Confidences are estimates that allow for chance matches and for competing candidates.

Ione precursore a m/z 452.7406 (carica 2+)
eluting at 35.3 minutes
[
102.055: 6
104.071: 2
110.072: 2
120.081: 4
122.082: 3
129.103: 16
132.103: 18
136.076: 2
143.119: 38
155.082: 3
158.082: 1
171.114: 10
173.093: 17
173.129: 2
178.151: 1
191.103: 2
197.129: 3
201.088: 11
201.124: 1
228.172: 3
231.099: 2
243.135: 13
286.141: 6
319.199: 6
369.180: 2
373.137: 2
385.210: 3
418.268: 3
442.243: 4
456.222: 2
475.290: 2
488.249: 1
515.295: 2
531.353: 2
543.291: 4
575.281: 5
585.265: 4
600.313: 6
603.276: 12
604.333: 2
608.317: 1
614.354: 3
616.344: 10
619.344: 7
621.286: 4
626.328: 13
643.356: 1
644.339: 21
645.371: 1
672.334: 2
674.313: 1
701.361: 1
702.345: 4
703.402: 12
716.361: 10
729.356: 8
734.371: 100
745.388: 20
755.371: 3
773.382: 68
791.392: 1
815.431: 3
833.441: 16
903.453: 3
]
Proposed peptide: AVDRTTEL
Match probability: 0.99
Calculated monoisotopic mass: 903.4662 Da; Error: +0.5 ppm; Intensity explained: 69%; Source protein: Protein bicaudal D homolog 2 (BICD2, Q8TD16); Residues: 644-651; Precursor neutral mass: 903.467 Da; Residues whose order the peaks leave open: none
What each peak is:
y(1) +L	132.10
y(5)	619.34
y(6) +D	734.37
y(7) +V	833.44
b(2) +AV	171.11
b(3) +D	286.14
b(4) +R	442.24
b(5) +T	543.29
b(6) +T	644.34
b(7) +E	773.38
y(2)-H2O	243.14
y(6)-H2O	716.36
y(7)-H2O	815.43
b(6)-H2O	626.33
b(7)-H2O	755.37
a(2)	143.12
a(5)	515.30
a(6)	616.34
a(7)	745.39
internal TE	231.10
internal RTTE	488.25
E immonium	102.06

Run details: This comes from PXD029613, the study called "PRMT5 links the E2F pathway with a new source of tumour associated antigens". Taxon: Homo sapiens. Sample conditions: strain: HCT116; material: colon cancer cells. Protease treatment was omitted before the peptides were measured. Which instrument? Orbitrap Fusion Lumos.